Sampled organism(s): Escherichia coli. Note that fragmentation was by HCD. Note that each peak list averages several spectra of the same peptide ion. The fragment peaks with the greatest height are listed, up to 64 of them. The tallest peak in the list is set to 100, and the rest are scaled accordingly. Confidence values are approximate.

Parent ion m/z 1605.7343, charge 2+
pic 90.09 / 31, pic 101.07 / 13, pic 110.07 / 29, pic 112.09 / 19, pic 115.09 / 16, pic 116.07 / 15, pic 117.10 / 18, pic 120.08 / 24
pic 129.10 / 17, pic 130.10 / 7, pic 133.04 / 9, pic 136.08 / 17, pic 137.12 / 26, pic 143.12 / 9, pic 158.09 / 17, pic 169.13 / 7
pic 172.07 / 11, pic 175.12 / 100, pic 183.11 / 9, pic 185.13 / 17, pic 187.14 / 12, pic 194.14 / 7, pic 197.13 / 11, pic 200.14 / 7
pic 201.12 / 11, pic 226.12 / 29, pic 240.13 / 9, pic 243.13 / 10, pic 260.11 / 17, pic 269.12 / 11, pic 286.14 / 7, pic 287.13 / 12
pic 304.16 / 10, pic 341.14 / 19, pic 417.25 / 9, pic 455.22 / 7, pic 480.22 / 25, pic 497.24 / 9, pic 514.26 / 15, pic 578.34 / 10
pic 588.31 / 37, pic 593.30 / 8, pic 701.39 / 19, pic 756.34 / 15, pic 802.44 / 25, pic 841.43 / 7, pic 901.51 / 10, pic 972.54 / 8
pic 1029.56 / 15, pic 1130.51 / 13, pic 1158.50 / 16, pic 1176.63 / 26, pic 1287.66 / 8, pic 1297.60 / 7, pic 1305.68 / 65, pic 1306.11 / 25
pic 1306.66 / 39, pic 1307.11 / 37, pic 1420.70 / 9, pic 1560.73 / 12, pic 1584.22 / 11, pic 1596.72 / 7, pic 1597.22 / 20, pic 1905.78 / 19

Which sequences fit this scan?
VC(cam)PQDRLC(cam)EGSC(cam)TLNDEFGAVTIGNIER (confidence 99%)

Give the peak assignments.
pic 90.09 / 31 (unknown), pic 101.07 / 13 (imm(Q)), pic 110.07 / 29 (unknown), pic 112.09 / 19 (imm(R-NH3)), pic 115.09 / 16 (unknown), pic 116.07 / 15 (unknown), pic 117.10 / 18 (unknown), pic 120.08 / 24 (imm(F))
pic 129.10 / 17 (unknown), pic 130.10 / 7 (unknown), pic 133.04 / 9 (imm(C(cam))), pic 136.08 / 17 (unknown), pic 137.12 / 26 (unknown), pic 143.12 / 9 (unknown), pic 158.09 / 17 (y1-NH3), pic 169.13 / 7 (unknown)
pic 172.07 / 11 (internal-GN), pic 175.12 / 100 (y1), pic 183.11 / 9 (internal-VT-H2O), pic 185.13 / 17 (unknown), pic 187.14 / 12 (unknown), pic 194.14 / 7 (unknown), pic 197.13 / 11 (unknown), pic 200.14 / 7 (unknown)
pic 201.12 / 11 (internal-VT), pic 226.12 / 29 (internal-PQ), pic 240.13 / 9 (unknown), pic 243.13 / 10 (internal-IE), pic 260.11 / 17 (b2), pic 269.12 / 11 (unknown), pic 286.14 / 7 (unknown), pic 287.13 / 12 (y2-NH3)
pic 304.16 / 10 (y2), pic 341.14 / 19 (internal-PQD), pic 417.25 / 9 (y3), pic 455.22 / 7 (unknown), pic 480.22 / 25 (unknown), pic 497.24 / 9 (internal-PQDR), pic 514.26 / 15 (y4-NH3), pic 578.34 / 10 (unknown)
pic 588.31 / 37 (y5), pic 593.30 / 8 (unknown), pic 701.39 / 19 (y6), pic 756.34 / 15 (b6), pic 802.44 / 25 (y7), pic 841.43 / 7 (unknown), pic 901.51 / 10 (y8), pic 972.54 / 8 (y9)
pic 1029.56 / 15 (y10), pic 1130.51 / 13 (a9), pic 1158.50 / 16 (b9), pic 1176.63 / 26 (y11), pic 1287.66 / 8 (y12-H2O), pic 1297.60 / 7 (y23-NH3^2), pic 1305.68 / 65 (y12), pic 1306.11 / 25 (y23^2)
pic 1306.66 / 39 (unknown), pic 1307.11 / 37 (unknown), pic 1420.70 / 9 (y13), pic 1560.73 / 12 (unknown), pic 1584.22 / 11 (unknown), pic 1596.72 / 7 (p-H2O^2), pic 1597.22 / 20 (p-NH3^2), pic 1905.78 / 19 (b16)

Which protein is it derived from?
Glutamate synthase [NADPH] small chain (gltD, P09832), residues 97 to 124.

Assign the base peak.
The identity of the m/z 175.12 peak is y1: the last residue (R), charge 1+.

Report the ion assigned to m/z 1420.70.
The peak at m/z 1420.70 is the ion y13, which here means the last 13 residues (DEFGAVTIGNIER), charge 1+.

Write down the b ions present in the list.
b2, b6, b9 and b16.